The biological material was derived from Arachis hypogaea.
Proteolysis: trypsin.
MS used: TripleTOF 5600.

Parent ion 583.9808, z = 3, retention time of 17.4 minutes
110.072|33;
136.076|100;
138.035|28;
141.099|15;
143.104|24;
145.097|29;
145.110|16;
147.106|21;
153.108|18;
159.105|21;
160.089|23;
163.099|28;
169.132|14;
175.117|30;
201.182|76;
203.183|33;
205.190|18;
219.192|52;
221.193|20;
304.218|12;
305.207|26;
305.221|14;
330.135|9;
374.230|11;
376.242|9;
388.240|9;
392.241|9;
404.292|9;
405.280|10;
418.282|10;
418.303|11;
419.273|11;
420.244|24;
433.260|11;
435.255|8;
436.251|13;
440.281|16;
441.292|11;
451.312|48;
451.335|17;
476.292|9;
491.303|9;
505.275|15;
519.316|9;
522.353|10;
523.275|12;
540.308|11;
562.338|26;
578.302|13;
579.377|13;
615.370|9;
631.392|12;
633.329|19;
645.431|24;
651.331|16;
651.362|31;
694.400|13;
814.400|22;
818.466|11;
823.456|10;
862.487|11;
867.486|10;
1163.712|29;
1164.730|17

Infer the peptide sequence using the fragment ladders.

Precursor (3+) at m/z 583.9808: neutral mass 1748.921 Da.

In the y series, reading runs from the C-terminus and begins at water plus a proton (19.018):
y1 451.312: +432.294 = K(+304.21)
y2 579.377: +128.065 = Q
y3 694.400: +115.023 = D
y4 823.456: +129.056 = E
What is left from the last y ion to MH+: 926.47 = unidentified residues

Series: b; read from: N-terminus; start: a proton (1.007):
b1 436.251: +435.244 = M with the terminal +304.21
b2 523.275: +87.024 = S
b3 651.331: +128.056 = Q
b4 814.400: +163.069 = Y

Between the cleavages of b 814.400 and y 823.456, by the precursor mass: 113.08 = L/I

Assigned peptide [+304.2054]-MSQYLEDQK[+304.2054], theoretical mass 1748.923 Da. The steps do not tell L from I, so the letters chosen there are not shown by the ladders.

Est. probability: 99%
Fragment ions: [(136.076, "imm. Y"), (436.251, "b_1"), (451.312, "y_1"), (505.275, "b_2-18"), (523.275, "b_2"), (562.338, "y_2-17"), (578.302, "p-17^3"), (579.377, "y_2"), (633.329, "b_3-18"), (651.331, "b_3"), (694.400, "y_3"), (814.400, "b_4"), (823.456, "y_4")]